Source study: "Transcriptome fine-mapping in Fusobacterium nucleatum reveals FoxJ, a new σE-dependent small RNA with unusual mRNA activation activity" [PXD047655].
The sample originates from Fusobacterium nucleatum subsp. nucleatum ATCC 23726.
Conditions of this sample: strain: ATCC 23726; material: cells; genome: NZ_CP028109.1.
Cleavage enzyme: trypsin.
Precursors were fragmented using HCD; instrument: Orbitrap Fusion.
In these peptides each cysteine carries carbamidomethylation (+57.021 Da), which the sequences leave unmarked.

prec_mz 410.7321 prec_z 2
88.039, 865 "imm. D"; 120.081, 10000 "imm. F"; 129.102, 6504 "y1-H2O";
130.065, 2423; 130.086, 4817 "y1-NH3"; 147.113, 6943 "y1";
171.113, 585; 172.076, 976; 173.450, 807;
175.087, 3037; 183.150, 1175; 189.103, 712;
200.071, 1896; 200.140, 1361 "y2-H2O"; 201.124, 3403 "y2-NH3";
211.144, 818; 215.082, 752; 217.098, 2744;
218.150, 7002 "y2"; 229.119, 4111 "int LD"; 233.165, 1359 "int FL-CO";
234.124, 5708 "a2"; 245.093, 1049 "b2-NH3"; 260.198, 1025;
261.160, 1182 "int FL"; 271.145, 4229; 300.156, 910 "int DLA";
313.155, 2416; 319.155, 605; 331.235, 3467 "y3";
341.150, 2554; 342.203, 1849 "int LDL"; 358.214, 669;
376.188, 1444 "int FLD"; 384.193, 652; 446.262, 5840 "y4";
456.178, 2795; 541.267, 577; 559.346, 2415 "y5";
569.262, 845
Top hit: NFLDLAK, firm, 99%
Modified residues: none; Chemical formula: C38H61N9O11; Bond coverage: 5 of 6; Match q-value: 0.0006; Species: Fusobacterium nucleatum; Order not fixed by the main ion series: N1-F2